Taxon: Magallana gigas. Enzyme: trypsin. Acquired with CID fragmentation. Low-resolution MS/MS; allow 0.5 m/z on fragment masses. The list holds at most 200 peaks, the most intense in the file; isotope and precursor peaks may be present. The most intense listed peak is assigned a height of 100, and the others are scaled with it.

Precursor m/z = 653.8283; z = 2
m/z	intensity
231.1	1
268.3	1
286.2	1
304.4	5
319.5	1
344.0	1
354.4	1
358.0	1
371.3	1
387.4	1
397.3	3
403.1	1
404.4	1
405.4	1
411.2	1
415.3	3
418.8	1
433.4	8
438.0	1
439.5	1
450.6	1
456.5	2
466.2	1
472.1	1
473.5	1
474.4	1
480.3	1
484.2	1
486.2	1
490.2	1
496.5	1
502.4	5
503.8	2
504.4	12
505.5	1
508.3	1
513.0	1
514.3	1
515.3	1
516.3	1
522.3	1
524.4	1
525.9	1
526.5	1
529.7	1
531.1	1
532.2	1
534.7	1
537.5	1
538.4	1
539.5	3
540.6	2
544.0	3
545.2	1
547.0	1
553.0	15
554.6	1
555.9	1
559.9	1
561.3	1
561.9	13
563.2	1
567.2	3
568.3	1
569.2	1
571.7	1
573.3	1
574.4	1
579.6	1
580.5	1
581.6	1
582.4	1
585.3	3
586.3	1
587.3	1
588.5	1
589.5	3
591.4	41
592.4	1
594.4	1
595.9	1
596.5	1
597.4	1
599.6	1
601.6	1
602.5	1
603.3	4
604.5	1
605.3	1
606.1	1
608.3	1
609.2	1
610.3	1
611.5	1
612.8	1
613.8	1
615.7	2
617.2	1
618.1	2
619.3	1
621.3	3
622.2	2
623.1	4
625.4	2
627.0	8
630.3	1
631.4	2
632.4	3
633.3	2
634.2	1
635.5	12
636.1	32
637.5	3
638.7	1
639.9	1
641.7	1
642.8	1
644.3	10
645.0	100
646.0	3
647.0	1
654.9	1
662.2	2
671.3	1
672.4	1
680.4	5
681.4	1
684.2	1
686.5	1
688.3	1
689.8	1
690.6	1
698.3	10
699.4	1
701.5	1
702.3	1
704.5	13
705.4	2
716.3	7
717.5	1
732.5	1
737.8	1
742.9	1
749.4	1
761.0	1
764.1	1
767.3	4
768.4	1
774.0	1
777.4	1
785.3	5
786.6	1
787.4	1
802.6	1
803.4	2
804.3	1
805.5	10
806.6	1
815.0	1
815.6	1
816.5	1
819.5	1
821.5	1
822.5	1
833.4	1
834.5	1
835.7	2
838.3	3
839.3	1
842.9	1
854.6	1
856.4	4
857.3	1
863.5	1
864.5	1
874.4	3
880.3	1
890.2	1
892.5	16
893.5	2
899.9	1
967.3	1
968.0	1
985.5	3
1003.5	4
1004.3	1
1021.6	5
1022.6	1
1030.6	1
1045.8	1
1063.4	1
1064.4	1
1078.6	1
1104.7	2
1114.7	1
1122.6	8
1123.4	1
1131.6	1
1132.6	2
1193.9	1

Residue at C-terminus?
Arginine, R.

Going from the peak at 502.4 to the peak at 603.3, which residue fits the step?
Difference 100.9, in line with threonine (T) (residue mass 101.0).

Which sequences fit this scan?
IATESTLSAEER 99%

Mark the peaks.
- 645.0: p-H2O++
- 591.4: y(5)+
- 892.5: y(8)+
- 553.0: y(10)-H2O++
- 561.9: y(10)++
- 704.5: y(6)+
- 504.4: y(4)+
- 698.3: b(7)-H2O+
- 805.5: y(7)+
- 1122.6: y(10)+
- 433.4: y(3)+
- 304.4: y(2)+
- 1021.6: y(9)+
- 502.4: b(5)+
- 603.3: b(6)+
- 585.3: b(6)-H2O+
- 397.3: b(4)-H2O+
- 985.5: b(10)-H2O+
- 893.5: y(8)+ iso1
- 705.4: y(6)+ iso1
- 592.4: y(5)+ iso1
- 604.5: b(6)+ iso1
- 806.6: y(7)+ iso1
- 1123.4: y(10)+ iso1
- 505.5: y(4)+ iso1
- 699.4: b(7)-H2O+ iso1
- 586.3: b(6)-H2O+ iso1
- 1022.6: y(9)+ iso1

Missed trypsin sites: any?
It has none.

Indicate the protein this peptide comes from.
Coiled-coil domain-containing protein 39 (A0A8W8IRW6), residues 365 to 376 (shared; other genes: 2).